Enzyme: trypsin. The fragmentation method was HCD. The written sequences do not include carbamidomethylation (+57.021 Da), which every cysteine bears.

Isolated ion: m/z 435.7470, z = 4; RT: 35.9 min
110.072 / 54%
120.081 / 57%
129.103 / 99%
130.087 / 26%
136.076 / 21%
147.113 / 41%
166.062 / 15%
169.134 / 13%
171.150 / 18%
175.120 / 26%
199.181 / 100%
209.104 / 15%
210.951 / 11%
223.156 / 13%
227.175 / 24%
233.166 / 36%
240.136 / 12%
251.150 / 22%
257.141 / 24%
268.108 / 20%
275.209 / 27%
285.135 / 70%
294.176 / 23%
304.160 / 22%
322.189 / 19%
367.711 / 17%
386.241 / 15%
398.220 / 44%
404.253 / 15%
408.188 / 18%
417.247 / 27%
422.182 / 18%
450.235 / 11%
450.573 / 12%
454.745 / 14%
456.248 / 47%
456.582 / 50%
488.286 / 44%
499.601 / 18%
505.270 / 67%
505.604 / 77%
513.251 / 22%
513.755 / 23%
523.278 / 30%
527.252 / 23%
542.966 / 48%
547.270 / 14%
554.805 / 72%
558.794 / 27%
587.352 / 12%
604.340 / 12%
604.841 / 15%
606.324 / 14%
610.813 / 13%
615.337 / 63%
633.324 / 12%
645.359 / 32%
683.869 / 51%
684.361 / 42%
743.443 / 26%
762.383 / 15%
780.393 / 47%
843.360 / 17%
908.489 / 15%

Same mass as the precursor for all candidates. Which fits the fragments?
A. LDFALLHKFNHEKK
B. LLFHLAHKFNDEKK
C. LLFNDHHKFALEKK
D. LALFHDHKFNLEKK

LLFHLAHKFNDEKK, option B. Match counts for b and y ions: 4 for A, 15 for B, 9 for C and 4 for D.

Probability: 0.99
Assigned peaks:
imm H: 110.072
imm F: 120.081
y(1)-H2O: 129.103
y(1)-NH3: 130.087
y(1): 147.113
a(2): 199.181
int AH: 209.104
int HL-CO: 223.156
b(2): 227.175
int HL: 251.150
int FH-CO: 257.141
y(2): 275.209
int FH: 285.135
int HLA: 322.189
y(3)-H2O: 386.241
int LFH: 398.220
y(3): 404.253
y(7)++: 454.745
y(11)+++: 456.248
y(11)+++ isotope: 456.582
y(12)+++: 505.270
y(12)+++ isotope: 505.604
y(8)++: 523.278
y(13)+++: 542.966
y(9)++: 558.794
y(10)++: 615.337
y(5): 633.324
y(11)++: 683.869
y(6)-H2O: 762.383
y(6): 780.393
y(7): 908.489